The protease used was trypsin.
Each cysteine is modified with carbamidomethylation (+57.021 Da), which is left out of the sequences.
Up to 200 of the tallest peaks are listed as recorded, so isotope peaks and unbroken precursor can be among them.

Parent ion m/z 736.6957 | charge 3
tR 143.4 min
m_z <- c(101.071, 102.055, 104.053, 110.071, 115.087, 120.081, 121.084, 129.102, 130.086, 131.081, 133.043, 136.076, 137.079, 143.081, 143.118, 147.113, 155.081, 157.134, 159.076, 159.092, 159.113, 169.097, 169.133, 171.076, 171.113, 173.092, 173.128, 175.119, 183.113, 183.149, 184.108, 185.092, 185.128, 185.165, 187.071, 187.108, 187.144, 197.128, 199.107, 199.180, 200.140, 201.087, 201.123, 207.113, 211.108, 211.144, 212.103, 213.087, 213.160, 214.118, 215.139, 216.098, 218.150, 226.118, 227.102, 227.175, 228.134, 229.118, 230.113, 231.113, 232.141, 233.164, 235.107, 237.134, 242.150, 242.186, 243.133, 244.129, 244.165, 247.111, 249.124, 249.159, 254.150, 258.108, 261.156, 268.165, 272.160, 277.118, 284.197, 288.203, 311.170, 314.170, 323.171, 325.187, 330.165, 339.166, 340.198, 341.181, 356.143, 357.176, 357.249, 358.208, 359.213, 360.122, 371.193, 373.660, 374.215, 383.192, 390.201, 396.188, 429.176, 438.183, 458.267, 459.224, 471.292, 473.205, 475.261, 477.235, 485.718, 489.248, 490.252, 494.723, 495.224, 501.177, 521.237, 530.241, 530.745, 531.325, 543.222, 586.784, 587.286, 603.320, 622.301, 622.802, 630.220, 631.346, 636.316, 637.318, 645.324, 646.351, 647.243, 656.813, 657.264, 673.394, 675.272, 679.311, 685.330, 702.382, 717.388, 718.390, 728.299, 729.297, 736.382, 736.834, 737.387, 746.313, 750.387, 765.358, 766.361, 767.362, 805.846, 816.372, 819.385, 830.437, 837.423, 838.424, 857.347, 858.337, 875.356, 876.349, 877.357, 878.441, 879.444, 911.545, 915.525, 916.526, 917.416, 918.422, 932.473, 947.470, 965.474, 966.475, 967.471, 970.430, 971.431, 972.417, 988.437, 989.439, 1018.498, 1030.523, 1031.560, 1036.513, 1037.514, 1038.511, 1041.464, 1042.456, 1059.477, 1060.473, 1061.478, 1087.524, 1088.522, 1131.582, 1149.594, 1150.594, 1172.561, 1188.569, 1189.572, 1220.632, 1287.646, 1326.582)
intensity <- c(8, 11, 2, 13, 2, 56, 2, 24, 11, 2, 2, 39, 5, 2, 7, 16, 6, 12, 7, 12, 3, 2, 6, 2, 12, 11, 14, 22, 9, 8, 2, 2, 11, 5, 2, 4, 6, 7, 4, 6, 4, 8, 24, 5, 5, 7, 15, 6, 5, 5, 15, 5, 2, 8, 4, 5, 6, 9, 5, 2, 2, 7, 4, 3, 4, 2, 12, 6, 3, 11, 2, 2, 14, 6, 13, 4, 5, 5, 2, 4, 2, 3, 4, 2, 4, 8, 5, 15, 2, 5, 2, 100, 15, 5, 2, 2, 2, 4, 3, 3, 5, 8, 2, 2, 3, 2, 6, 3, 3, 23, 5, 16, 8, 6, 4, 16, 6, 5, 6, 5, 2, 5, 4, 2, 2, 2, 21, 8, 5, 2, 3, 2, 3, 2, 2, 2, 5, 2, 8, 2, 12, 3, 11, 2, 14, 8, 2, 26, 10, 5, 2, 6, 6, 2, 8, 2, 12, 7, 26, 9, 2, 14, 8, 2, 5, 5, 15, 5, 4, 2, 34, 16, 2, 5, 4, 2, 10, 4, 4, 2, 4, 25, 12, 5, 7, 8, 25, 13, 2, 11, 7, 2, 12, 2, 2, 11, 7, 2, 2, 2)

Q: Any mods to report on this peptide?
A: Yes, the peptide carries oxidation on M5.

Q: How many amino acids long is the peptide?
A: 20 amino acid residues.

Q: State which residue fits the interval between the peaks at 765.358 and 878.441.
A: For a gap of 113.083, the match is leucine or isoleucine (L/I), with residue mass 113.084.

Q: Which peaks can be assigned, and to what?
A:
* 147.113 = y1
* 261.156 = y2
* 131.081 = y2^2
* 358.208 = y3
* 489.248 = y4
* 636.316 = y5
* 765.358 = y6
* 878.441 = y7
* 965.474 = y8
* 1036.513 = y9
* 1149.594 = y10
* 1220.632 = y11
* 229.118 = b2
* 357.176 = b3
* 675.272 = b6
* 746.313 = b7
* 875.356 = b8
* 988.437 = b9
* 1059.477 = b10
* 1172.561 = b11
* 129.102 = y1-18
* 130.086 = y1-17
* 244.129 = y2-17
* 340.198 = y3-18
* 341.181 = y3-17
* 947.470 = y8-18
* 1018.498 = y9-18
* 1131.582 = y10-18
* 211.108 = b2-18
* 339.166 = b3-18
* 396.188 = b4-18
* 543.222 = b5-18
* 657.264 = b6-18
* 728.299 = b7-18
* 857.347 = b8-18
* 970.430 = b9-18
* 1041.464 = b10-18
* 1042.456 = b10-17
* 102.055 = a1
* 201.123 = a2
* 157.134 = internal LA-28
* 159.076 = internal AS
* 173.092 = internal AE-28
* 184.108 = internal PN-28
* 185.128 = internal LA
* 200.140 = internal VQ-28
* 201.087 = internal AE
* 212.103 = internal PN
* 215.139 = internal EL-28
* 228.134 = internal VQ
* 243.133 = internal EL
* 249.124 = internal EF-28
* 254.150 = internal LAS-18
* 272.160 = internal LAS
* 277.118 = internal EF
* 314.170 = internal AEL
* 330.165 = internal SLE
* 390.201 = internal LEF
* 477.235 = internal SLEF
* 101.071 = imm. Q
* 104.053 = imm. M
* 120.081 = imm. F
* 121.084 = imm. F isotope
* 359.213 = y3 isotope
* 490.252 = y4 isotope
* 637.318 = y5 isotope
* 729.297 = b7-18 isotope
* 766.361 = y6 isotope
* 767.362 = y6 2nd isotope
* 879.444 = y7 isotope
* 966.475 = y8 isotope
* 967.471 = y8 2nd isotope
* 971.431 = b9-18 isotope
* 989.439 = b9 isotope
* 1037.514 = y9 isotope
* 1038.511 = y9 2nd isotope
* 1060.473 = b10 isotope
* 1061.478 = b10 2nd isotope
* 1150.594 = y10 isotope

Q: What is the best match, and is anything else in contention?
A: EVQGM(ox)NAELALASLEFMPNK
Estimated probability: 99%

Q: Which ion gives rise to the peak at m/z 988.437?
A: What appears at m/z 988.437 is b9, namely the first 9 residues (EVQGMNAEL), charge 1+.

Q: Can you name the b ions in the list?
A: b2, b3, b6, b7, b8, b9, b10 and b11.

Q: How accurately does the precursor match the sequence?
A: Error +2.3 ppm vs. calculated m/z 736.6940.